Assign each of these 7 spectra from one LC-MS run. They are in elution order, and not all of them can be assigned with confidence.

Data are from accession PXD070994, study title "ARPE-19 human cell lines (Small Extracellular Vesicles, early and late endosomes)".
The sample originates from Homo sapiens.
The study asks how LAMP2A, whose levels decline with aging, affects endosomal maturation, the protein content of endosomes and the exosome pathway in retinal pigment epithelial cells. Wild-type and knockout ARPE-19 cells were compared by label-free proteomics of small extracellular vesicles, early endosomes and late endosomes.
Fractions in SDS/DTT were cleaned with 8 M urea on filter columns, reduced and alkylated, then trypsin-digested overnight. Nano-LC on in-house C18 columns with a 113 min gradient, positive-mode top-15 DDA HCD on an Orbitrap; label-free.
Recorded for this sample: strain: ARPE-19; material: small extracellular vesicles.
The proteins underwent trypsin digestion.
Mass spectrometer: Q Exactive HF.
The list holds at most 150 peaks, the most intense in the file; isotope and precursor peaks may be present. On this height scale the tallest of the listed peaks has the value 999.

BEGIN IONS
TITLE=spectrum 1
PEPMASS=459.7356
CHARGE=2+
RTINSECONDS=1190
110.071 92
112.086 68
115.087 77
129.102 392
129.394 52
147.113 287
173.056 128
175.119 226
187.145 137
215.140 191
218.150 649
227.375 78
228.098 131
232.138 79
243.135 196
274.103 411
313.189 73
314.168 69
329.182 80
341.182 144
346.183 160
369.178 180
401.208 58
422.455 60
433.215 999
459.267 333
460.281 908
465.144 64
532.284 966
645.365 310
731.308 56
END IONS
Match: DGTLVSGGGR (prob. 0.98)
Formula: C36H63N13O15
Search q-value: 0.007
Protein: Echinoderm microtubule-associated protein-like 2 (EML2, O95834)
Fragment ions: 433.215 y5; 532.284 y6; 274.103 b3; 645.365 y7; 175.119 y1; 215.140 internal TL; 369.178 b4-18; 346.183 y4; 187.145 internal TL-28; 173.056 b2; 232.138 y2; 112.086 R-17 immonium

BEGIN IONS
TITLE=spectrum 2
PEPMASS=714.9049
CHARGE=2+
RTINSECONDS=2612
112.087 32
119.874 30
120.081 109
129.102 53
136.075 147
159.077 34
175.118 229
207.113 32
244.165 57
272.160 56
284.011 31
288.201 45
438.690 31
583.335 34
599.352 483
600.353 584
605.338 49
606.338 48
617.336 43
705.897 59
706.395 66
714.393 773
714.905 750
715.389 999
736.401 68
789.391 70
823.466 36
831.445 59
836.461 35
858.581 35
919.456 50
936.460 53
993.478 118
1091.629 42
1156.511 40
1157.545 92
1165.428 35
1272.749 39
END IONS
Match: unknown

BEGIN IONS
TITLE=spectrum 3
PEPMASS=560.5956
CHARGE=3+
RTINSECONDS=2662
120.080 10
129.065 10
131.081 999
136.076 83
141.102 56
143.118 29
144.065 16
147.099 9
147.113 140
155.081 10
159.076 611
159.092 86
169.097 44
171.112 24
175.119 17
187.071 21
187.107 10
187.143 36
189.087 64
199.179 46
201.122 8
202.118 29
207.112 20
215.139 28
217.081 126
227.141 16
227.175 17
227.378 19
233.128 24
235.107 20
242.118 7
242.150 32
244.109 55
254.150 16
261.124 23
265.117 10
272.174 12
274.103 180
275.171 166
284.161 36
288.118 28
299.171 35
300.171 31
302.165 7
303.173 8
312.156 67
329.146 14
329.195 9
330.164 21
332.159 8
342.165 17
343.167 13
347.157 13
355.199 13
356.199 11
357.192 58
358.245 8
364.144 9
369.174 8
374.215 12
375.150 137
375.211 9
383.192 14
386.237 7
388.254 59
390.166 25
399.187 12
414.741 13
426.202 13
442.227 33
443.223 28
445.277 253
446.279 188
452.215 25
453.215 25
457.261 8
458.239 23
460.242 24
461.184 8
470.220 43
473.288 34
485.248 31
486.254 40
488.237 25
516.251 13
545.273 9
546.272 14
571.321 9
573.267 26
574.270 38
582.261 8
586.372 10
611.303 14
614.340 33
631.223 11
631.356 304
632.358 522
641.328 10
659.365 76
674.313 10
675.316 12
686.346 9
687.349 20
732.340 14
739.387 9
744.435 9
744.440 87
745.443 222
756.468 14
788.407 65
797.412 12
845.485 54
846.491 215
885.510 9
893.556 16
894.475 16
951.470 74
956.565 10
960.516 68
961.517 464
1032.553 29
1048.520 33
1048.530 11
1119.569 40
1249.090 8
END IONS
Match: none found
Seems to contain ions of: SADTLWGIQK, charge 2, m/z 559.80; its peaks: 147.113 y1; 159.076 b2; 274.103 b3; 275.171 y2; 375.150 b4; 388.254 y3; 445.277 y4; 488.237 b5; 631.356 y5; 674.313 b6; 744.440 y6; 845.485 y7; 960.516 y8

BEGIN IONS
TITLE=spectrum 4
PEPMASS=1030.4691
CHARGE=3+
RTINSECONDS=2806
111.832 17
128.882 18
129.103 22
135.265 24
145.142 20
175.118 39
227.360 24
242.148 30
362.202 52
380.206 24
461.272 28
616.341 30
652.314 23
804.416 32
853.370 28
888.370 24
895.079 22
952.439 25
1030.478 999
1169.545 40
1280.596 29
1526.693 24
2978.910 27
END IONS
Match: no peptide assigned

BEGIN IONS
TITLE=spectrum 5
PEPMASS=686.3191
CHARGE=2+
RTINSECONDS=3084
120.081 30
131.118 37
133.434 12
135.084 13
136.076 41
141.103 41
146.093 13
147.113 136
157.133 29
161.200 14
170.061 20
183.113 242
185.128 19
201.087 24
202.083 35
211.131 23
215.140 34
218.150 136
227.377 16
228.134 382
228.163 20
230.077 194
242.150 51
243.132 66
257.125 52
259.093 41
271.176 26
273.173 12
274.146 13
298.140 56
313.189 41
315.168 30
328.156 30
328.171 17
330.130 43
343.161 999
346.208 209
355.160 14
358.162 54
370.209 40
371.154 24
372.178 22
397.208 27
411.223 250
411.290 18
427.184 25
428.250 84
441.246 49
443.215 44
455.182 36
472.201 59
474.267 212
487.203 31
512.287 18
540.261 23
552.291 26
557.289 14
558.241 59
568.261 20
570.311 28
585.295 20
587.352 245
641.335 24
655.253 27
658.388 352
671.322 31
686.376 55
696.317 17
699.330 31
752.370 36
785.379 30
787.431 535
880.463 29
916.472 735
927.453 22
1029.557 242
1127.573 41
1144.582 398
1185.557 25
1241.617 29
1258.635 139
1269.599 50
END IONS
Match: none found

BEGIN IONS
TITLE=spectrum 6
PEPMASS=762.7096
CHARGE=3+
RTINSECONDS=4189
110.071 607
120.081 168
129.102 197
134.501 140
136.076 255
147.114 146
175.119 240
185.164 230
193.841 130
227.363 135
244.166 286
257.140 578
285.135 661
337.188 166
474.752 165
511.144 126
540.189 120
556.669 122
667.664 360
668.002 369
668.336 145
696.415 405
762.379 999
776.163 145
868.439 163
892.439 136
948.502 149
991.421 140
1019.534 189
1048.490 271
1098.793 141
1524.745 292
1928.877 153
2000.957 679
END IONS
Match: unassigned

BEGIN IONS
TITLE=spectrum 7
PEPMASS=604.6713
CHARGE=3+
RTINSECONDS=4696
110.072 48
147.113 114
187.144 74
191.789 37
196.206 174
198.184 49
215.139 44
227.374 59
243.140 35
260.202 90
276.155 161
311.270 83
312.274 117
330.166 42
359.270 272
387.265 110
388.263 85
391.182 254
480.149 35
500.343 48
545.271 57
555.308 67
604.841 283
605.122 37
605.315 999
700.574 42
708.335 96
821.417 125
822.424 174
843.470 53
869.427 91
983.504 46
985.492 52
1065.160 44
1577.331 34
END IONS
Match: unknown